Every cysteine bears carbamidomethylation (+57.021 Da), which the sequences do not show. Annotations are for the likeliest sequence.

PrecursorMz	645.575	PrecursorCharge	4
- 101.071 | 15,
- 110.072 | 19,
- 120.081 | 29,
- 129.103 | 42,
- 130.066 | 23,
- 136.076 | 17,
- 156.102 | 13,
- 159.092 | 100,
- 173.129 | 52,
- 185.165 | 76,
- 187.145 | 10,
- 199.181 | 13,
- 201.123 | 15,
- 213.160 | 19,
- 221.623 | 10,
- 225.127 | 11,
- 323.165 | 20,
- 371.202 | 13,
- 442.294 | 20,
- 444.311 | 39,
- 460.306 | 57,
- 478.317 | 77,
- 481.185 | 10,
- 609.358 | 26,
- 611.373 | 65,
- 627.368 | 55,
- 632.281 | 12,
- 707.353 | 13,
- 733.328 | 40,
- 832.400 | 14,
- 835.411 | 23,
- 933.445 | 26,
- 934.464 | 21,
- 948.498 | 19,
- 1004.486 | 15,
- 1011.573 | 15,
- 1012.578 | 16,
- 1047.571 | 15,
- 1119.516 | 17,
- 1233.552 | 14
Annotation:
  110.072 immonium H
  129.103 y1-H2O
  159.092 immonium W
  185.165 a2
  213.160 b2
  371.202 y3
  481.185 int. PMHD
  632.281 y5
  707.353 int. PMHDLL
  733.328 y6
  832.400 y7
  933.445 y8
  1004.486 y9
  1047.571 b10
  1119.516 y10
  1233.552 y11
ID: IVGAPMHDLLLWNN[+0.9840]ATVTTCHSK
Confidence: high, 90%
Could also be: IVGAPMHDLLLWN[+0.9840]NATVTTCHSK (very low, 10%)
Localization is not certain.
Modified residues: deamidation on N14
Molecular formula: C113H179N31O34S2
From protein: C-1-tetrahydrofolate synthase, cytoplasmic (MTHFD1, P11586)
Protein positions: 176-198
Residues whose order the peaks leave open: I1-V2, G3-L10, L11-W12, T19-C20, H21-K23

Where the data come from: The sample was prepared from Homo sapiens. Enzyme: trypsin. The fragments were produced by HCD.